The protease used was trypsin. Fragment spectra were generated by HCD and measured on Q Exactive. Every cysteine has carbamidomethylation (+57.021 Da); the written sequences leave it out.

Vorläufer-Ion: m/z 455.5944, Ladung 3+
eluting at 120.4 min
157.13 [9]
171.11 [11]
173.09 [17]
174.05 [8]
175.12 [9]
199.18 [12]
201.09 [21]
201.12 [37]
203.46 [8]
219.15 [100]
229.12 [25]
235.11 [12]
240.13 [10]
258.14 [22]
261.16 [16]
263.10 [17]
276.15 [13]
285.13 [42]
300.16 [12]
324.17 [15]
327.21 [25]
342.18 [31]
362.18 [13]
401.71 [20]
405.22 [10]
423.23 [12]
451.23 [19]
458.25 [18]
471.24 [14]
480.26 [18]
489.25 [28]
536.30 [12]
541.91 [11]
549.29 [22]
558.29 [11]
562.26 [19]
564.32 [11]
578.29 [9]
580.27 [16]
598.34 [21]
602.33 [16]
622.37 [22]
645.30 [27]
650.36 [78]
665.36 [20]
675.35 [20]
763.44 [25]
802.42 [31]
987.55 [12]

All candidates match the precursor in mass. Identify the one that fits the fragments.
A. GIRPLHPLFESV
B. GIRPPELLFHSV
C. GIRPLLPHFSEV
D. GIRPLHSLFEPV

(B)

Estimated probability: 99%
Peak identities:
* 342.18 = y3
* 489.25 = y4
* 602.33 = y5
* 171.11 = b2
* 327.21 = b3
* 261.16 = b5^2+
* 650.36 = b6
* 763.44 = b7
* 324.17 = y3-18
* 471.24 = y4-18
* 622.37 = a6
* 480.26 = int(RPPE)